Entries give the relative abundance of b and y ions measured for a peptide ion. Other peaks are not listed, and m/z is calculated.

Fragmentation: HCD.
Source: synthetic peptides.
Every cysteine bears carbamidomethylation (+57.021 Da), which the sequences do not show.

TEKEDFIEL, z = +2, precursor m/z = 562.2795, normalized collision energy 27
- (750.330 100) b6
- (863.415 91) b7
- (132.102 55) y1
- (992.457 42) b8
- (261.145 25) y2
- (893.461 17) y7
- (603.262 15) b5
- (231.098 9) b2
- (488.235 9) b4
- (496.732 9) b8++
- (375.669 6) b6++
- (432.211 5) b7++
- (359.193 3) b3
- (374.229 3) y3

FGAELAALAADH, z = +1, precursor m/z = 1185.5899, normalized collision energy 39
- (156.077 100) y1
- (271.104 63) y2
- (276.134 53) b3
- (205.097 39) b2
- (342.141 39) y3
- (413.178 34) y4
- (405.177 31) b4
- (526.262 17) y5
- (589.298 15) b6
- (518.261 10) b5
- (660.335 10) b7
- (597.299 7) y6
- (668.336 3) y7

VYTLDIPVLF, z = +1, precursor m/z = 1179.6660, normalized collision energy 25
- (475.292 100) y4
- (592.298 49) b5
- (705.382 40) b6
- (901.503 23) b8
- (1014.587 19) b9
- (279.170 15) y2
- (588.376 7) y5
- (802.435 6) b7
- (364.187 4) b3

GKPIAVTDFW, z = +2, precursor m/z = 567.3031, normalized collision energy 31
- (205.097 100) y1
- (929.509 48) b9
- (352.166 44) y2
- (782.441 40) b8
- (566.366 30) b6
- (186.124 27) b2
- (467.298 13) b5
- (396.261 10) b4
- (948.483 8) y8
- (667.414 7) b7
- (568.240 6) y4
- (391.724 2) b8++
- (467.193 1) y3
- (667.309 1) y5
- (738.346 1) y6

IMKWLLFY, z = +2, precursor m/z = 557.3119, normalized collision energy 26
- (869.492 100) y6
- (785.474 92) b6
- (329.150 88) y2
- (182.081 86) y1
- (932.543 66) b7
- (1000.532 48) y7
- (672.390 37) b5
- (245.132 21) b2
- (466.775 10) b7++
- (442.234 9) y3
- (559.306 9) b4
- (373.227 5) b3
- (393.241 5) b6++
- (741.397 5) y5
- (555.318 2) y4

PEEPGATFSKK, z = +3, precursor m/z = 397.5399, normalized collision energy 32
- (356.145 100) b3
- (362.240 55) y3
- (509.308 55) y4
- (510.219 53) b5
- (227.103 47) b2
- (610.356 33) y5
- (581.257 21) b6
- (147.113 20) y1
- (275.208 20) y2
- (418.237 15) y8++
- (305.682 12) y5++
- (738.414 11) y7
- (255.158 10) y4++
- (835.467 7) y8
- (681.393 5) y6
- (453.198 4) b4
- (341.200 2) y6++

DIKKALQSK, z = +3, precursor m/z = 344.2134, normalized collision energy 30
- (147.113 100) y1
- (401.761 99) y7++
- (674.420 76) y6
- (546.325 74) y5
- (234.145 43) y2
- (475.287 34) y4
- (458.303 32) y8++
- (362.203 27) y3
- (556.345 18) b5
- (337.713 15) y6++
- (357.213 13) b3
- (229.118 12) b2
- (442.764 6) b8++

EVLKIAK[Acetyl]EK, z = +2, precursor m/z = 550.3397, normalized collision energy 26
- (630.382 100) y5
- (436.284 88) y7++
- (758.477 67) y6
- (517.298 64) y4
- (871.561 64) y7
- (229.118 57) b2
- (485.818 26) y8++
- (379.742 21) y6++
- (147.113 17) y1
- (446.261 16) y3
- (583.381 16) b5
- (342.202 14) b3
- (953.567 12) b8
- (276.155 11) y2
- (470.297 7) b4
- (654.419 6) b6
- (824.524 6) b7

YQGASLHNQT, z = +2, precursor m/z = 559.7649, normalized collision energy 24
- (827.401 100) y8
- (292.129 84) b2
- (500.236 15) b9++
- (478.233 14) y9++
- (699.342 14) y6
- (349.151 10) b3
- (499.226 10) y4
- (420.188 6) b4
- (770.379 6) y7
- (612.310 4) y5
- (120.066 3) y1
- (362.167 3) y3
- (757.363 3) b7
- (248.124 2) y2
- (436.206 2) b8++
- (871.406 2) b8
- (955.459 2) y9
- (507.220 1) b5